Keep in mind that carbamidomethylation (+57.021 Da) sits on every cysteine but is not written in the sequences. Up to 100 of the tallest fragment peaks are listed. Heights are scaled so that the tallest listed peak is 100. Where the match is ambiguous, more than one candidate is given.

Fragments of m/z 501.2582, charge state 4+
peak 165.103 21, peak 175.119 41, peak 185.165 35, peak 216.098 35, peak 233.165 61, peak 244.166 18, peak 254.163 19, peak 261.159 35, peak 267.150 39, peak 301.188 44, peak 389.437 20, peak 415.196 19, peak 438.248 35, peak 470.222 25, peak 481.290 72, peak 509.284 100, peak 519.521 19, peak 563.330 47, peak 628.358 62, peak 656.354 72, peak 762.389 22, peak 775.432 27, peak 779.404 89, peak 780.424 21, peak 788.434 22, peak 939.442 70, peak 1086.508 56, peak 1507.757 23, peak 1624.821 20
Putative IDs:
1. RPPSAFFLFCSEYRPK: 99%
Molecular formula: C94H136N24O23S
Monoisotopic mass: 2000.9931 Da
Explained intensity: 67%
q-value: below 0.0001
Organism: Homo sapiens
Residues the ladder does not order: R1-P2, P3-S4, F7-L8, S11-E12, Y13-R14, P15-K16
Peak labels:
- 509.28: b5
- 779.40: y6
- 481.29: a5
- 656.35: b6
- 939.44: y7
- 628.36: a6
- 233.17: internal FL-CO
- 1086.51: y8
- 563.33: y4
- 438.25: b4
- 261.16: internal FL
- 470.22: y7^2
- 762.39: y6-NH3
- 254.16: b2
- 244.17: y2

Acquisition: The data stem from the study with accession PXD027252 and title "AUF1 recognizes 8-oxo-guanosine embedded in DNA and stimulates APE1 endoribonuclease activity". The biological material was derived from Homo sapiens. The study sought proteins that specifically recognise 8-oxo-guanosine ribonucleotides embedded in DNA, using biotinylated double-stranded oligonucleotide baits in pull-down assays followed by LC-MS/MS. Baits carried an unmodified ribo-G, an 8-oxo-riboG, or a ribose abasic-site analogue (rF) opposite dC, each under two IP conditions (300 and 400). Protease: trypsin. The mass spectrometer used was Q Exactive, with HCD as the fragmentation method.